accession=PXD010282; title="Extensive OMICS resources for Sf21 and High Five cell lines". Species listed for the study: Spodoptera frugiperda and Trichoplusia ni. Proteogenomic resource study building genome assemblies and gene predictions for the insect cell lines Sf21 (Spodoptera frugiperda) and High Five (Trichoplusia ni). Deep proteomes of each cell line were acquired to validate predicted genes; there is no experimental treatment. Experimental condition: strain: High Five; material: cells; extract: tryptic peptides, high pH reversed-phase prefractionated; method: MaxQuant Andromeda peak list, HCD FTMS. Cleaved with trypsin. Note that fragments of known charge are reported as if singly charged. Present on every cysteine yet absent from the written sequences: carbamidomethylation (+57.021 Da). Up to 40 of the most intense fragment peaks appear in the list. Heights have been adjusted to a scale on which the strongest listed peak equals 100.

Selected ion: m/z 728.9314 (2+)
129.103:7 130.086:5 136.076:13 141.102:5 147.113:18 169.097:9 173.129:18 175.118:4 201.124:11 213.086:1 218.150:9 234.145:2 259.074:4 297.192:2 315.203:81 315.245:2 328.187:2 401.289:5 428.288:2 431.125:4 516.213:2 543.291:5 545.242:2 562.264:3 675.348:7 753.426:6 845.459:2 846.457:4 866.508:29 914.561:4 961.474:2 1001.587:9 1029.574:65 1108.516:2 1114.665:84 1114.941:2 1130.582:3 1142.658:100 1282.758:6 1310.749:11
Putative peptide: DITGRPIIYIPAK (99%)
Modifications: none
Chemical formula: C68H113N17O18
Error: +2.3 ppm
Bond coverage: 7 of 12
Protein match: CRAL-TRIO domain-containing protein C3H8.02 (LOC113508416, A0A7E5X3M3)
Position in protein: 90-102
Neutral mass: 1455.848 Da
Order not shown by the fragments: D1-R5, P6-I7
Annotated peaks:
129.103 7 y(1)-H2O
130.086 5 y(1)-NH3
136.076 13 imm Y
141.102 5 internal-PA-CO
147.113 18 y(1)
169.097 9 internal-PA
173.129 18 ?
175.118 4 ?
201.124 11 a(2)
213.086 1 ?
218.150 9 y(2)
234.145 2 ?
259.074 4 ?
297.192 2 y(3)-H2O
315.203 81 y(3)
315.245 2 ?
328.187 2 ?
401.289 5 ?
428.288 2 y(4)
431.125 4 ?
516.213 2 ?
543.291 5 b(5)
545.242 2 ?
562.264 3 ?
675.348 7 ?
753.426 6 b(7)
845.459 2 ?
846.457 4 ?
866.508 29 b(8)
914.561 4 ?
961.474 2 ?
1001.587 9 ?
1029.574 65 b(9)
1108.516 2 ?
1114.665 84 a(10)
1114.941 2 ?
1130.582 3 ?
1142.658 100 b(10)
1282.758 6 a(12)
1310.749 11 b(12)